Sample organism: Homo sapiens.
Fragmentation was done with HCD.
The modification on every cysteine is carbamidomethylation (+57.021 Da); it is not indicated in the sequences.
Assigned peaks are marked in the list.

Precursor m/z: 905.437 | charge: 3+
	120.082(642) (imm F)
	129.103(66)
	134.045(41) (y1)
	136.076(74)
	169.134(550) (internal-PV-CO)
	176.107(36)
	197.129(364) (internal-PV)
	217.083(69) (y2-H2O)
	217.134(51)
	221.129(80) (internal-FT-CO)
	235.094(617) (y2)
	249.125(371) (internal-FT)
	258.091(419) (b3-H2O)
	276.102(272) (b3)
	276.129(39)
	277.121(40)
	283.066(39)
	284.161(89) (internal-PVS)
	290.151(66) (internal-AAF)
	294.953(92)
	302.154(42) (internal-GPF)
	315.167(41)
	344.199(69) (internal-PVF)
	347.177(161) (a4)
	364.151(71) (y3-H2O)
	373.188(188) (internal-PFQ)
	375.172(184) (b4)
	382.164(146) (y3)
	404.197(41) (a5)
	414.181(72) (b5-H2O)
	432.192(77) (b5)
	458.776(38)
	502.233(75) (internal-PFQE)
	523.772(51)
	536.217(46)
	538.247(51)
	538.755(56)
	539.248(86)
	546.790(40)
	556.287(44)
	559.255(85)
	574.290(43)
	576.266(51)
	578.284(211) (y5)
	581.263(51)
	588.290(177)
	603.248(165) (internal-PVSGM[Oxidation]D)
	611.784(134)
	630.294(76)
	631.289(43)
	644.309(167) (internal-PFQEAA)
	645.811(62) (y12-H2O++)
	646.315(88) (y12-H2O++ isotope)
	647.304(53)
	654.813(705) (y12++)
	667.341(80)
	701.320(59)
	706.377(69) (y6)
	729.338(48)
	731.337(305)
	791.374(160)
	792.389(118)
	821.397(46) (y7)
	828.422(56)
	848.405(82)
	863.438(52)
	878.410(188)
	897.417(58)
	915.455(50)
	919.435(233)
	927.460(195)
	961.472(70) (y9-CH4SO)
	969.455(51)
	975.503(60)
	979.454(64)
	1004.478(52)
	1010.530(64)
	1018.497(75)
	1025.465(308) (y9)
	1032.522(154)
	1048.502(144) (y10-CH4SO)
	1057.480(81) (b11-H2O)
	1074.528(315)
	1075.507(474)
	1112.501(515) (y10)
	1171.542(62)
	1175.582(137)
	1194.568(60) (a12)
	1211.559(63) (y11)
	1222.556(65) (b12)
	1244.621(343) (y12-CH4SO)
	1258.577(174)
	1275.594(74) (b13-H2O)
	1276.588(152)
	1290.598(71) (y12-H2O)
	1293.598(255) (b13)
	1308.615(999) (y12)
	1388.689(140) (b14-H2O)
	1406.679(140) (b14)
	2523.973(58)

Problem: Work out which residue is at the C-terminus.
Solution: It is aspartate (D).

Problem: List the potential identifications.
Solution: GSMVGPFQEAAFALPVSGM[Oxidation]DKPVFTD
Confidence in the match: near certain, 99%

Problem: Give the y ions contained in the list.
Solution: y1, y2, y3, y5, y6, y7, y9, y10, y11 and y12.